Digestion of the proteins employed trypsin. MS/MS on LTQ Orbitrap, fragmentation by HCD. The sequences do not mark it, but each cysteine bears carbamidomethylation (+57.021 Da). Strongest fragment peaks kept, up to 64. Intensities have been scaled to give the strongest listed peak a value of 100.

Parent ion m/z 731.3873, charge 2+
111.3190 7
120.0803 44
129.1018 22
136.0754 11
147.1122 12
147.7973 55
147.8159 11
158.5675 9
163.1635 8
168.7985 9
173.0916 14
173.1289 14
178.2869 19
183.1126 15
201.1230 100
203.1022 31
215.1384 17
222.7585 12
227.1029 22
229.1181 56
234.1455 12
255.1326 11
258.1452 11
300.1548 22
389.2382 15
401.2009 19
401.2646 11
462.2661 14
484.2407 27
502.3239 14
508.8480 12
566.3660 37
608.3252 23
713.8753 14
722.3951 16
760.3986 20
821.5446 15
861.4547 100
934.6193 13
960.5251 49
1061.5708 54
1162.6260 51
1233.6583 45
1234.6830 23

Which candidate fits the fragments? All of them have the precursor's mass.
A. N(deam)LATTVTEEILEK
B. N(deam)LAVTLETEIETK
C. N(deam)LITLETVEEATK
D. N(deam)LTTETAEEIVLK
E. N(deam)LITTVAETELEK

Best fit: A
Matched b and y ions by option: 12 for A, 5 for B, 3 for C, 3 for D and 4 for E.

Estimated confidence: strong
Labelled peaks:
m/z 129.1018: y1-H2O
m/z 147.1122: y1
m/z 173.0916: int(AT)
m/z 201.1230: a2
m/z 203.1022: int(TT)
m/z 229.1181: b2
m/z 258.1452: y2-H2O
m/z 300.1548: b3
m/z 389.2382: y3
m/z 401.2009: b4
m/z 484.2407: b5-H2O
m/z 502.3239: y4
m/z 608.3252: y11-H2O 2+
m/z 760.3986: y6
m/z 861.4547: y7
m/z 960.5251: y8
m/z 1061.5708: y9
m/z 1162.6260: y10
m/z 1233.6583: y11